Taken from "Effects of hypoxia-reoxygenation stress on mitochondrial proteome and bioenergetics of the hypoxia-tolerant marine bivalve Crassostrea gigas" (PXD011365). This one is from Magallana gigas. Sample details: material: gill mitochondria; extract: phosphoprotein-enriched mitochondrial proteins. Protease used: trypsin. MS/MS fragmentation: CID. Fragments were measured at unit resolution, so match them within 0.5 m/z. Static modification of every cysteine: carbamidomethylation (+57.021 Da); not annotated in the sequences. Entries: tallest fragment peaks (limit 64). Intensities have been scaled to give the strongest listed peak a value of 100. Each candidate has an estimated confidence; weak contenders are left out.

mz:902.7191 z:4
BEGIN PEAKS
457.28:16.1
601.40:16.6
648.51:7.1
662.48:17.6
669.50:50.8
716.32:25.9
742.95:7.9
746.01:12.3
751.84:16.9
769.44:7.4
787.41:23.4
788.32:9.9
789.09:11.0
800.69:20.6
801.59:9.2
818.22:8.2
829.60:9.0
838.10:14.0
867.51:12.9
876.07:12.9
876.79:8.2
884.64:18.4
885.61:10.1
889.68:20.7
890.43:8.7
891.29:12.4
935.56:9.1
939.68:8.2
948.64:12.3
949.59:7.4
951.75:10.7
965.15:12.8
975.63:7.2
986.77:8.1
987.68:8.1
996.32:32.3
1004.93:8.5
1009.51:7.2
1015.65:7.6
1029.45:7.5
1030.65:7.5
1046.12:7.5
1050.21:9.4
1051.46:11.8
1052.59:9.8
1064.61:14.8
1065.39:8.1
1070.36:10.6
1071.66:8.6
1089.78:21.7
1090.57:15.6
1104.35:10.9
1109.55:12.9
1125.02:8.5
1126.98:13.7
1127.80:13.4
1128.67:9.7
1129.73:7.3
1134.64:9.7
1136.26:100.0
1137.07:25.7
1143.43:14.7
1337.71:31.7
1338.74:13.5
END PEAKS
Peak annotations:
1136.26 y23++
669.50 b13++
996.32 b20-H2O++
1337.71 b13
716.32 y8
787.41 y9
800.69 y16++
662.48 y14++
601.40 y7
457.28 y5
1143.43 b22++
1338.74 b13 isotope
1109.55 y12-H2O
948.64 b19++
788.32 y9 isotope
939.68 b19-H2O++
769.44 y9-H2O
1009.51 b10
Shortlist:
* VVGIENVANLDNVPESGSTIYIPVLNIADGSGGPAR (0.90)
Mods: none | Calculated monoisotopic mass: 3606.8530 Da | Share of listed intensity explained: 45% | Backbone bonds with an ion: 9 of 35 | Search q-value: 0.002 | Protein: Kynurenine formamidase (A0A8W8MSI9) | Residues: 216-251 | Cleavage: one end was not made by the enzyme